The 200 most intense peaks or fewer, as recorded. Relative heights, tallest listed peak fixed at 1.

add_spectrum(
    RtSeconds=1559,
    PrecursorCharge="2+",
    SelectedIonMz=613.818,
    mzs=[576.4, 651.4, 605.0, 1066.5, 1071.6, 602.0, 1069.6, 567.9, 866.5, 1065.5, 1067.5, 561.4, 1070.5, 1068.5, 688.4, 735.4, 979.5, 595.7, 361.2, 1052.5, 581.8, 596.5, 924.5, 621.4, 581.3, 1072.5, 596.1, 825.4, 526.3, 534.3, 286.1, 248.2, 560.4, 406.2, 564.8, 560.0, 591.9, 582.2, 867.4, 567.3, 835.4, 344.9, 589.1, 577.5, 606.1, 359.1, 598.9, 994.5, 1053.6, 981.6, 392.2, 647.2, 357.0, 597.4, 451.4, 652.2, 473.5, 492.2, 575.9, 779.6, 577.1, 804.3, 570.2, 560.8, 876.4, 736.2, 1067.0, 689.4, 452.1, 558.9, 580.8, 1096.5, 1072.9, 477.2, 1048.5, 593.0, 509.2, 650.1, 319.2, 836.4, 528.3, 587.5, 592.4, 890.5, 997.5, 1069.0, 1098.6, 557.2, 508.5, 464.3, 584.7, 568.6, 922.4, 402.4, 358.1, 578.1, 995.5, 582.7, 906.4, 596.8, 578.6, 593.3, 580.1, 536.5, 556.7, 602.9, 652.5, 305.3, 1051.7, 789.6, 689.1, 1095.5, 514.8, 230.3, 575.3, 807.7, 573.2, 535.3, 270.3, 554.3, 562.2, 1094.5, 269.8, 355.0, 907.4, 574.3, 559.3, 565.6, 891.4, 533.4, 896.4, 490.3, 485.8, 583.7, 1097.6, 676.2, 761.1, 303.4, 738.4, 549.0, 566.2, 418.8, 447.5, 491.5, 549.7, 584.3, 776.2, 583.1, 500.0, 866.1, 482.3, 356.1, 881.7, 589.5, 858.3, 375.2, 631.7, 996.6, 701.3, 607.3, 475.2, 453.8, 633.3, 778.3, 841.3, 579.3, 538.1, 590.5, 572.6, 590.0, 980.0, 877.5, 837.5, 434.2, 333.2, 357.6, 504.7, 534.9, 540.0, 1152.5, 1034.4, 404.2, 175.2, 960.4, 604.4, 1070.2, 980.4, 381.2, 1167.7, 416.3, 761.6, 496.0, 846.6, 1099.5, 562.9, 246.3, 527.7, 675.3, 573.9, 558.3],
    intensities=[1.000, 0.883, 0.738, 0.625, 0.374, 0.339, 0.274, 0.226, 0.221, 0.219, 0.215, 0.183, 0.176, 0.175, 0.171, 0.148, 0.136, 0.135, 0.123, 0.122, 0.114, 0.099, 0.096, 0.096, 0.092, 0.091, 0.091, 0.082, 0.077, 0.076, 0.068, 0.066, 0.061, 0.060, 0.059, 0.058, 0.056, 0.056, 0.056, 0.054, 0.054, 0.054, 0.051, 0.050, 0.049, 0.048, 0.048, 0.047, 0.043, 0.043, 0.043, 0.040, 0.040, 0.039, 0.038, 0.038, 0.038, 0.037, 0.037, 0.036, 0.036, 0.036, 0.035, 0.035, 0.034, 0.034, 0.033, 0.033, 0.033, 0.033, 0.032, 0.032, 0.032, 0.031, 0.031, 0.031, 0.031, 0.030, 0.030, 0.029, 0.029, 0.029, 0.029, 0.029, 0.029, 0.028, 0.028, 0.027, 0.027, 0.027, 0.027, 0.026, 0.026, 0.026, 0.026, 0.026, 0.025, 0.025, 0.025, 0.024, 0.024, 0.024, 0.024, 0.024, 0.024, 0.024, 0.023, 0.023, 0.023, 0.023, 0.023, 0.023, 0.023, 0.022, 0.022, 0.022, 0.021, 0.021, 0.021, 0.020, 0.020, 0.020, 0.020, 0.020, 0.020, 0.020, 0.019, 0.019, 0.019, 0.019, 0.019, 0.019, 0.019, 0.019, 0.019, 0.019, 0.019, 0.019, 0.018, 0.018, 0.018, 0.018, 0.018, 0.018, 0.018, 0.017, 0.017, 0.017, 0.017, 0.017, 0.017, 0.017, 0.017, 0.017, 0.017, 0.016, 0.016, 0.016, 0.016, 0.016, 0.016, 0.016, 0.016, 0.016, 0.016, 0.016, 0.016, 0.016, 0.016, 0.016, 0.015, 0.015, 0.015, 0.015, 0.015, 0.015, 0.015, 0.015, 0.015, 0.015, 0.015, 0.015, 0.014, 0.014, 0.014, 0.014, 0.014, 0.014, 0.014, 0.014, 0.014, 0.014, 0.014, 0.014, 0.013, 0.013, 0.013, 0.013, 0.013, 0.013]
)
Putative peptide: [TMTpro]-SGSDSSVGAR (0.95)
Intensity explained: 27%; Backbone bonds with an ion: 6 of 9; Protein: Dual E2 ubiquitin-conjugating enzyme/E3 ubiquitin-protein ligase BIRC6 (BIRC6, Q9NR09); Position in protein: 2881-2890; Protein's organism: Homo sapiens; Stretches of unproven order: G2-D4
Annotation: 402.4 is y(4) | 576.4 is y(6) | 835.4 is y(9) | 392.2 is b(1) | 651.4 is b(4) | 825.4 is b(6) | 924.5 is b(7) | 981.6 is b(8) | 1052.5 is b(9) | 605.0 is prec-H2O(2+) | 652.2 is b(4) 13C | 836.4 is y(9) 13C | 1053.6 is b(9) 13C

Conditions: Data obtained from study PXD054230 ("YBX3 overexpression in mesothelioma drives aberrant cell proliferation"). Derived from Homo sapiens. Experimental condition: material: cultured cells; mixed conditions: mesothelioma patient-derived cell lines 7T, 8T, 13T and healthy primary control cells. The proteins underwent trypsin digestion. Spectra were acquired by CID fragmentation; the instrument was Orbitrap Fusion Lumos. Fragment masses are of low resolution, good to about 0.5 m/z.